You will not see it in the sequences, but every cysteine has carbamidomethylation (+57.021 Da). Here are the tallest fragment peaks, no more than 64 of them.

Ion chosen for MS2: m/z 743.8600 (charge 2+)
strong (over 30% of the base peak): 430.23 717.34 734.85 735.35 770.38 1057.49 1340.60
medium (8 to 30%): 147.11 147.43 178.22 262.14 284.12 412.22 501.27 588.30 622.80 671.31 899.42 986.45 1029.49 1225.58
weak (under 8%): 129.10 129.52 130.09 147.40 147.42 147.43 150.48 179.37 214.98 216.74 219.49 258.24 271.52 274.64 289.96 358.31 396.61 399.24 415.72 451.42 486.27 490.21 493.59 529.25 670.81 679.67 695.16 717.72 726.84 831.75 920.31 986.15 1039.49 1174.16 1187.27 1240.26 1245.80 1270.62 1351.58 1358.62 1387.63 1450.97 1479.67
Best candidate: LERQQDESAPADK 0.99
Formula: C60H99N19O25
Theoretical neutral mass: 1485.7059 Da
Cleavages seen: 8 of 12
Measured neutral mass: 1485.705 Da
Order taken from the database: L1-E2, Q4-D6, P10-A11
Fragment annotation:
mz,ion
147.11,y1
262.14,y2
430.23,y4
501.27,y5
588.30,y6
717.34,y7
622.80,y11²⁺
399.24,b3
770.38,b6
899.42,b7
986.45,b8
1057.49,b9
529.25,b9²⁺
1225.58,b11
1340.60,b12
670.81,b12²⁺
129.10,y1-H2O
130.09,y1-NH3
412.22,y4-H2O
1029.49,a9
734.85,p-H2O²⁺
735.35,p-NH3²⁺
284.12,PAD internal

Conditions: Recorded for this sample: run type: standard. How were the ions fragmented? By HCD. The peptides are synthetic standards.